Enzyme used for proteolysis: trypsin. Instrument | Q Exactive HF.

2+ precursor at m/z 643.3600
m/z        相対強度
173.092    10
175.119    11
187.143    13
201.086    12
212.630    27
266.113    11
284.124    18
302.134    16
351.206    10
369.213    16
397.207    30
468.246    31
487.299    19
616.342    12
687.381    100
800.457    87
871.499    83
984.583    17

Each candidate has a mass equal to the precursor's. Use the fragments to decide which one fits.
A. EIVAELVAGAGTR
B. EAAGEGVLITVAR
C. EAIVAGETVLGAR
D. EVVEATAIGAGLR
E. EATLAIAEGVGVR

Choice E (EATLAIAEGVGVR).

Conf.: confident, 99%
Fragment matches: 173.092 a2, 175.119 y1, 201.086 b2, 284.124 b3-H2O, 302.134 b3, 397.207 b4-H2O, 468.246 b5-H2O, 487.299 y5, 616.342 y6, 687.381 y7, 800.457 y8, 871.499 y9, 984.583 y10